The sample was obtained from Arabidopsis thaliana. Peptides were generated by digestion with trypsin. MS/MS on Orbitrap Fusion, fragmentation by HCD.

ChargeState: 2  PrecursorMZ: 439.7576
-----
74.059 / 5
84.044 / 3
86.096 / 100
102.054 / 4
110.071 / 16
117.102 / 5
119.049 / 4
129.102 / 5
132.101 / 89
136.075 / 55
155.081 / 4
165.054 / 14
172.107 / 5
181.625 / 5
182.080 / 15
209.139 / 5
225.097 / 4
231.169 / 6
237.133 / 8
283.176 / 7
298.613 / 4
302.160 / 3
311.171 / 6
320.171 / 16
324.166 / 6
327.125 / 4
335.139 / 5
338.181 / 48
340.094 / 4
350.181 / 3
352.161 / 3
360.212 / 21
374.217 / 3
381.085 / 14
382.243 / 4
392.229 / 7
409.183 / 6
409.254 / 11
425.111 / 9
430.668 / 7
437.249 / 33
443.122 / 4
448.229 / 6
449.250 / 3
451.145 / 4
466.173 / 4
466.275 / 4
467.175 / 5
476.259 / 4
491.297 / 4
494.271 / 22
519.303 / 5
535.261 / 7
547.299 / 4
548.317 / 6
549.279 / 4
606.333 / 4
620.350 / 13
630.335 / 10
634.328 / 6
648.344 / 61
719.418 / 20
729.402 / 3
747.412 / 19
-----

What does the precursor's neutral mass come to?
It comes to 877.501 Da, via (m/z − 1.00728) × 2.

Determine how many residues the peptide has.
Length: 9 residues.

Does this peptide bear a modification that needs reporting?
No reportable modification.

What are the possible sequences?
LSHVGPGVL
Match probability: 98%

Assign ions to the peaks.
y1 = 132.101, y2 = 231.169, b3 = 338.181, b4 = 437.249, b5 = 494.271, b7 = 648.344, b8 = 747.412, b3-H2O = 320.171, b5-H2O = 476.259, b7-H2O = 630.335, b8-H2O = 729.402, a4 = 409.254, a5 = 466.275, a7 = 620.350, a8 = 719.418, internal GP = 155.081, internal HV-CO = 209.139, internal SH = 225.097, internal HV = 237.133, internal VGPG = 311.171, internal SHV = 324.166, imm L/I = 86.096, imm H = 110.071